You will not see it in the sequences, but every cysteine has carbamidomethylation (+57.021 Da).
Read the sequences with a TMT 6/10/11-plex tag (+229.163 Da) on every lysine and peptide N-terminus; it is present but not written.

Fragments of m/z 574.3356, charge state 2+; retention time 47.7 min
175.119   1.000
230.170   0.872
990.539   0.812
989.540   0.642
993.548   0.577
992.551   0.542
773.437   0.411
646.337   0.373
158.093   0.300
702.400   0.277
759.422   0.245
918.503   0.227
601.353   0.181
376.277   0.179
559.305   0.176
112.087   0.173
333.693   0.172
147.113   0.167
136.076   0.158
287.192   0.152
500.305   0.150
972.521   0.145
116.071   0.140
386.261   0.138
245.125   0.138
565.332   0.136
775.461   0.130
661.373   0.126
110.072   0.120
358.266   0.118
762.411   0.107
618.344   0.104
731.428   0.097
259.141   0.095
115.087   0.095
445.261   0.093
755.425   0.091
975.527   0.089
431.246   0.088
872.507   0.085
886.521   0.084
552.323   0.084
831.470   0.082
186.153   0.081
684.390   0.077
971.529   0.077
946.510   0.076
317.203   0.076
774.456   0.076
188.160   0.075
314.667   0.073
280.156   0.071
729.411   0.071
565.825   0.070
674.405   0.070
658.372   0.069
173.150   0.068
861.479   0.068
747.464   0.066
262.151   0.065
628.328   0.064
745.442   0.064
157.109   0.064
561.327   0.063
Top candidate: GVNTTALSR, near certain
Modifications: only the fixed ones
Molecular formula: C45[13C]4H87N14[15N]O16
Theoretical neutral mass: 1146.6560 Da
Mass error: +0.6 ppm
Explained intensity: 42%
Backbone bonds with an ion: 8 of 8
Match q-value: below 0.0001
Order not shown by the fragments: none
Fragment annotation: [(175.12, "y1"), (230.17, "intact tag"), (773.44, "b6"), (158.09, "y1-NH3"), (702.40, "b5"), (601.35, "b4"), (112.09, "immonium R-NH3"), (287.19, "b1"), (500.31, "b3"), (386.26, "b2"), (245.13, "y2-NH3"), (565.33, "parent-H2O++"), (358.27, "a2"), (762.41, "y7"), (755.43, "b6-H2O"), (431.25, "y8++"), (886.52, "b7"), (684.39, "b5-H2O"), (565.83, "parent-NH3++"), (674.41, "a5"), (861.48, "y8"), (262.15, "y2"), (745.44, "a6"), (157.11, "y1-H2O")]

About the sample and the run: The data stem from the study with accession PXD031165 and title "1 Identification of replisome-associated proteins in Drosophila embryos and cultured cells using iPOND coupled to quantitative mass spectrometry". Material from Drosophila melanogaster was analysed. Sample details: extract: iPOND streptavidin pull-down of EdU-labelled nascent chromatin; multiplexed conditions: EdU pulse and thymidine chase replicates. The enzyme used for digestion was trypsin. Ion dissociation was performed by HCD.